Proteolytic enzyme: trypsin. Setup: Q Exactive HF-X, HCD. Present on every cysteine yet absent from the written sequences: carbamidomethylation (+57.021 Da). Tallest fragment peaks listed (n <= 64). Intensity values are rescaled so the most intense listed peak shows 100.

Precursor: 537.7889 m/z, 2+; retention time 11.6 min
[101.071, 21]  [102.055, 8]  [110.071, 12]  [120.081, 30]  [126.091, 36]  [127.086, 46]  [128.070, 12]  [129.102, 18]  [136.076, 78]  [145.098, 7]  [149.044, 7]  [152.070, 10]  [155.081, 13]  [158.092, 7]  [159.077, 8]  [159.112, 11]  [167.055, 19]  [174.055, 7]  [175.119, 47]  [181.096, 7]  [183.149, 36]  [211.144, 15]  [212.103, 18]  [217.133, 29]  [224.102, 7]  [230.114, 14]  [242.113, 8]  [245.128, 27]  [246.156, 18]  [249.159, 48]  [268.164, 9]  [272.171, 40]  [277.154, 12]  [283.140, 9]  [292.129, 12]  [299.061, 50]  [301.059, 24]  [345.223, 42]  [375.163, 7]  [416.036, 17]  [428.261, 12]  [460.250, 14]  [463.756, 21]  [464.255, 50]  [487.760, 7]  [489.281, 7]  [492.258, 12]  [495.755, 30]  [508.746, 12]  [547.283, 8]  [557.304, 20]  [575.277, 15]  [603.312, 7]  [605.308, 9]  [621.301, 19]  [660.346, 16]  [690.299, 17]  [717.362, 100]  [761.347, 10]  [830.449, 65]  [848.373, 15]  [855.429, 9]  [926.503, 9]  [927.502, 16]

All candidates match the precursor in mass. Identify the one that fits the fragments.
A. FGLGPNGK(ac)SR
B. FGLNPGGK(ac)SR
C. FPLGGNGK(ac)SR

Best fit: C

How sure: 99%
Ions assigned:
F immonium	120.08
K(ac)-NH3 immonium	126.09
y1-NH3+	158.09
y1+	175.12
a2+	217.13
b2+	245.13
int(PLG)	268.16
y9++	464.26
y4+	489.28
y5+	603.31
y6+	660.35
y7+	717.36
y8+	830.45
y9+	927.50